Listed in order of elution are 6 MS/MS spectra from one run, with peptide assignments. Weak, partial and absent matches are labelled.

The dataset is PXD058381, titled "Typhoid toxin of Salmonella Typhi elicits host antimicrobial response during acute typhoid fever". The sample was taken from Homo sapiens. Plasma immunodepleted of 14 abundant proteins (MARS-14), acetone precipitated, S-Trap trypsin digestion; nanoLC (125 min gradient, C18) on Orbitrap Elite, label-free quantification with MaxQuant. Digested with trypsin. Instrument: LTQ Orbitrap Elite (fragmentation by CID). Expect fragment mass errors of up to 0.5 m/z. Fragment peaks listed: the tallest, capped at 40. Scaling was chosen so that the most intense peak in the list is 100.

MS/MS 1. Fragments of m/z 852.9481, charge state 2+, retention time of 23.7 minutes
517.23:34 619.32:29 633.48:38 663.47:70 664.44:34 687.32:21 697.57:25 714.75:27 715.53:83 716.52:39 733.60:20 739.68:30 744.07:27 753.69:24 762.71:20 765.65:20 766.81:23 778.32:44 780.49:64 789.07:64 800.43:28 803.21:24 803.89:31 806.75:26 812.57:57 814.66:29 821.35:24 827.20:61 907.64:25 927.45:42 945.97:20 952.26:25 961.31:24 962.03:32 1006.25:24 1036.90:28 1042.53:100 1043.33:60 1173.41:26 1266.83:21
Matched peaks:
b(5)	517.23
y(5)	663.47
y(5) iso1	664.44
b(7)	715.53
b(7) iso1	716.52
y(6)	778.32
b(8)	812.57
b(9)	927.45
b(10)	1042.53
Peptide call: RTASTPTPDDKLFQK - highly likely

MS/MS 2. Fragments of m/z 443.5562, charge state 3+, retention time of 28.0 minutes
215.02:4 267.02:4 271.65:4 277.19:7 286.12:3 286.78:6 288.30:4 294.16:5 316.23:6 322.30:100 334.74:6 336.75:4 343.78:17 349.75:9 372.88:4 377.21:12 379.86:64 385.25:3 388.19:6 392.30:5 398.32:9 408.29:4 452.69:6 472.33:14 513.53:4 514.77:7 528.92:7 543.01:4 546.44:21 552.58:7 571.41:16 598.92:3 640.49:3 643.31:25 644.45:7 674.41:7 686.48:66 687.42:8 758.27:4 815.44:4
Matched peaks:
y(5)^2	322.30
b(7)^2	343.78
y(6)^2	379.86
b(6)	571.41
y(5)	643.31
y(5) iso1	644.45
b(7)	686.48
b(7) iso1	687.42
y(6)	758.27
Peptide call: SVGAQKDTYTMK - less likely

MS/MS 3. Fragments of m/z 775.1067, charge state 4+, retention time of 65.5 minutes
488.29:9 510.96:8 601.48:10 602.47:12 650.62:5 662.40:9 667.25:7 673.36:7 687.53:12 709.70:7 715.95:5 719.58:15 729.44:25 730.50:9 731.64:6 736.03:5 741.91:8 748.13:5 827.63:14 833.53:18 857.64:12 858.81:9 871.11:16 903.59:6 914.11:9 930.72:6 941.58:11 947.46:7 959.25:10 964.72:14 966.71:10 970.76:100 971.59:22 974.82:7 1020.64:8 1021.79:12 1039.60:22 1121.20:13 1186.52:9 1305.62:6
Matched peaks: none made
Peptide call: no reliable match

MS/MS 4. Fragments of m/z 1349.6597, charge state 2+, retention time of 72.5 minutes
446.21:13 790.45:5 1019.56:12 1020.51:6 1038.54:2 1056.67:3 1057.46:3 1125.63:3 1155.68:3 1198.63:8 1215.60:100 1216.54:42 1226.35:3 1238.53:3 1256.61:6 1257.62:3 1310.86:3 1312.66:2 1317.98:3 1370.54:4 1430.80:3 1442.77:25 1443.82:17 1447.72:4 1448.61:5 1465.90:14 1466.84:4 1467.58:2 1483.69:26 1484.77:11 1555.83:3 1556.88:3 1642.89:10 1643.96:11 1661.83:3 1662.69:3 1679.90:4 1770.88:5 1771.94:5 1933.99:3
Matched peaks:
y(4)	446.21
y(7)	790.45
y(9)	1019.56
y(9) iso1	1020.51
b(9)-H2O	1038.54
b(9)	1056.67
b(10)-H2O	1125.63
y(11)-NH3	1198.63
y(11)	1215.60
y(11) iso1	1216.54
b(11)-H2O	1238.53
b(11)	1256.61
b(11) iso1	1257.62
y(12)-H2O	1310.86
b(12)	1370.54
y(13)	1442.77
y(13) iso1	1443.82
b(13)-H2O	1465.90
b(13)	1483.69
b(13) iso1	1484.77
y(14)	1555.83
y(14) iso1	1556.88
y(15)	1642.89
y(15) iso1	1643.96
b(15)-H2O	1661.83
b(15)-H2O iso1	1662.69
b(15)	1679.90
y(16)	1770.88
y(16) iso1	1771.94
y(17)	1933.99
Peptide call: EKFSDASYQSINIPVTQNMVPSSR - highly likely

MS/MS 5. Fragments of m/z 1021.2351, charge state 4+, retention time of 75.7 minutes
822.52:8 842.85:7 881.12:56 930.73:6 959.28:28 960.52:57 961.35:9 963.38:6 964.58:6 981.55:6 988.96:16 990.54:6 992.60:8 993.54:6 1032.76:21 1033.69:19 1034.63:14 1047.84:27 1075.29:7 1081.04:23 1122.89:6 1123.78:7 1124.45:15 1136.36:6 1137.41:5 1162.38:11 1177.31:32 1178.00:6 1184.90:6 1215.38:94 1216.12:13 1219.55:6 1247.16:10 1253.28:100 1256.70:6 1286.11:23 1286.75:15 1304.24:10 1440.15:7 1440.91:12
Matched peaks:
y(15)^2	881.12
y(17)^2	959.28
y(25)^3	960.52
y(27)^3	1047.84
y(30)^3	1177.31
y(31)^3	1215.38
Peptide call: NLVINC[+57.0215]EVFDPQEHENINGVPPHLGHPFHWGGHER - highly likely

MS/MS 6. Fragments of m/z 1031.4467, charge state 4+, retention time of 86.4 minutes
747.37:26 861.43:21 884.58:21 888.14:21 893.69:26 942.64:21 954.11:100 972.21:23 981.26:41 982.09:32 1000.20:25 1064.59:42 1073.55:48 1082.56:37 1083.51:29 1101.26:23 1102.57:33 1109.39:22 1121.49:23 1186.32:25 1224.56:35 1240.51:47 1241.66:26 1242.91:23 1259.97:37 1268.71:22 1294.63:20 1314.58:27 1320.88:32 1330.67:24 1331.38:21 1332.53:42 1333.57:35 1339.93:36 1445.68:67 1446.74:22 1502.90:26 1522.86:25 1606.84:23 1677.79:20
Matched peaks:
y(6)	747.37
y(8)	861.43
b(7)	884.58
y(25)^3	893.69
y(18)^2	954.11
b(17)^2	981.26
b(19)^2	1109.39
b(21)^2	1186.32
y(24)^2	1259.97
b(11)-H2O	1314.58
y(25)-H2O^2	1330.67
b(11)	1332.53
b(11) iso1	1333.57
y(25)^2	1339.93
b(12)	1445.68
b(12) iso1	1446.74
Peptide call: [-17.0265]-QLYDHMIDDSMIC[+57.0215]AGNLQKPGQDTC[+57.0215]QGDSGGPLTC[+57.0215]EK - highly likely